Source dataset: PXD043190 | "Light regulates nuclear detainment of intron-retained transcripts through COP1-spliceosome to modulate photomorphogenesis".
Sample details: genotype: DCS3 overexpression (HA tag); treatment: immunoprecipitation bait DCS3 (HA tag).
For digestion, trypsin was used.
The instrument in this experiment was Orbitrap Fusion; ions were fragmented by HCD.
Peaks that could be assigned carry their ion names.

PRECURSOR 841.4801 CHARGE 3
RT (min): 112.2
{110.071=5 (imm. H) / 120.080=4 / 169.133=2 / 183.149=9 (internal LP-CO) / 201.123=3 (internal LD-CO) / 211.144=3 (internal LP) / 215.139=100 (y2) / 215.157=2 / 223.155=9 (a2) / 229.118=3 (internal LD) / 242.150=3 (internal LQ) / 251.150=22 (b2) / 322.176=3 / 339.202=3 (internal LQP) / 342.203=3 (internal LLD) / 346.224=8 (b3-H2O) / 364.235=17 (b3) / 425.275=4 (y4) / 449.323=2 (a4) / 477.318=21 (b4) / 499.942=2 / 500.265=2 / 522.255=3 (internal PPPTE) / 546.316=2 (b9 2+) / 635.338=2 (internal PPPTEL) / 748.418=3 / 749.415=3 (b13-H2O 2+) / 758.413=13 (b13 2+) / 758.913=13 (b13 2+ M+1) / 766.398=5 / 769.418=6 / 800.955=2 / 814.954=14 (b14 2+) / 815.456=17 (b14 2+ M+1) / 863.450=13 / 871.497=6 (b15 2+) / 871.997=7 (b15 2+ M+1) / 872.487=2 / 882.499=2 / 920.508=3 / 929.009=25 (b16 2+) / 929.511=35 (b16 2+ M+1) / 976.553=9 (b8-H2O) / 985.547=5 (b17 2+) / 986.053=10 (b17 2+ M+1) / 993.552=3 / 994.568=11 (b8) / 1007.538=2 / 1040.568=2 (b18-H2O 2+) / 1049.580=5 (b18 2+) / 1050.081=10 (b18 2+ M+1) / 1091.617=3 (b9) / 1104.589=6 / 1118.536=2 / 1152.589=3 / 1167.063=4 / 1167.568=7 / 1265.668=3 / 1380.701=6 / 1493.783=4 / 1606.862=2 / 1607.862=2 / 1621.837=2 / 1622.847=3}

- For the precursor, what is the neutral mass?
  Neutral mass = 3 × (m/z − 1.00728) = 2521.418 Da.

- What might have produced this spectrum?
  HLILPEKYPPPTELLDLQPLPV (prob. 99%)

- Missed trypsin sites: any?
  Number missed: 1, directly after K7.

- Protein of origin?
  DExH-box ATP-dependent RNA helicase DExH12 (BRR2A, Q9SYP1), residues 1312 to 1333; it is shared, with other genes numbering 8.

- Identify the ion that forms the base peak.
  That's y2 at m/z 215.139, in other words the last 2 residues (PV), charge 1+.

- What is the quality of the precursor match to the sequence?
  The calculated m/z is 841.4805, so the error is -0.4 ppm.